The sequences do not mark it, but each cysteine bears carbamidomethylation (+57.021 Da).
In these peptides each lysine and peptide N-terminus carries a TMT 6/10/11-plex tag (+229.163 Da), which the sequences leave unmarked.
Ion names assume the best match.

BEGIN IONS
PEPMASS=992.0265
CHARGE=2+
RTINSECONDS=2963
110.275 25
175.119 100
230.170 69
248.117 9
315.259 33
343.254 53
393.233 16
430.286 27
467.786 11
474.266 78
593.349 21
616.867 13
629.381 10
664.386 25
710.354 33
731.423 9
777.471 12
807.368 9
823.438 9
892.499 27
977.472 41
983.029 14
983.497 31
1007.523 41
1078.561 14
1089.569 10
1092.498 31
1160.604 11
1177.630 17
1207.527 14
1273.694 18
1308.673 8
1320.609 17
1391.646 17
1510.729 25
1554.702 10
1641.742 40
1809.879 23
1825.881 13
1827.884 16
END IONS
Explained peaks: y1 (175.119) | y7 (731.423) | y11 (1089.569) | y12 (1160.604) | y13 (1273.694) | b1 (393.233) | b4 (710.354) | b5 (823.438) | whole tag (230.170)
Peptide matches: {"YTTDIAGTAEAGLAMIR": "90%"}
Modified residues: only the fixed ones
Theoretical neutral mass: 1982.0346 Da
Error: +2.0 ppm
Intensity explained: 27%
Stretches of unproven order: T2-D4, G7-E10, A11-I16
Likely interfering peptide: ISYALDDAVMSDALDR, charge 2, m/z 992.50; its peaks: b2 (430.286) | y4 (474.266) | b3 (593.349) | b4 (664.386) | b5 (777.471) | y7 (807.368) | b6 (892.499) | y9 (977.472) | b7 (1007.523) | b8 (1078.561) | y10 (1092.498) | b9 (1177.630) | y11 (1207.527) | b10 (1308.673) | y12 (1320.609) | y13 (1391.646) | b12 (1510.729) | y14 (1554.702) | y15 (1641.742) | b15 (1809.879)

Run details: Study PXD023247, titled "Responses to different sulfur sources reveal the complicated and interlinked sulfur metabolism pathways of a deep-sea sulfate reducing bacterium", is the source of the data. The biological material was derived from Oceanidesulfovibrio marinus. Sample details: run type: fraction series; strain: CS1; material: cells. The protease used was trypsin. How were the spectra acquired? On Q Exactive Plus, using HCD.